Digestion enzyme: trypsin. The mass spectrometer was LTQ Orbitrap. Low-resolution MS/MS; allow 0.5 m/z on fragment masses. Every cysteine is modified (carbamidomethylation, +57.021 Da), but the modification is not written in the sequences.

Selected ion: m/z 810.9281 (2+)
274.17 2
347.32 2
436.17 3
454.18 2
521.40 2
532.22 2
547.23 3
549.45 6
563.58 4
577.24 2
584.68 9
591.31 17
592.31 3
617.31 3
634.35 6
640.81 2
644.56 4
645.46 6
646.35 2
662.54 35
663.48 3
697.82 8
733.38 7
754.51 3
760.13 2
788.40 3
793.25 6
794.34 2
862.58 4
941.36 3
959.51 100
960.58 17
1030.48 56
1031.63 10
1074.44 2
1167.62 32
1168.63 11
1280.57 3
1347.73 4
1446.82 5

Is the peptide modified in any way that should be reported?
None.

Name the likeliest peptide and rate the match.
ILNIHAPEWSGEVR, probability 99%

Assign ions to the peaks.
| m/z | ion |
|---|---|
| 959.51 | y8 |
| 1030.48 | y9 |
| 662.54 | b6 |
| 1167.62 | y10 |
| 591.31 | b5 |
| 960.58 | y8 isotope |
| 1168.63 | y10 isotope |
| 1031.63 | y9 isotope |
| 584.68 | y10++ |
| 697.82 | y12++ |
| 733.38 | y6 |
| 634.35 | a6 |
| 645.46 | b6-NH3 |
| 1446.82 | b13 |
| 563.58 | a5 |
| 644.56 | b6-H2O |
| 1347.73 | b12 |
| 862.58 | y7 |
| 592.31 | b5 isotope |
| 754.51 | y13++ |
| 547.23 | y5 |
| 663.48 | b6 isotope |
| 941.36 | y8-H2O |
| 1280.57 | y11 |
| 1074.44 | b9 |
| 274.17 | y2 |
| 646.35 | b6-NH3 isotope |

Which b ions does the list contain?
b5, b6, b9, b12 and b13.

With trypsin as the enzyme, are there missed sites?
Zero missed sites.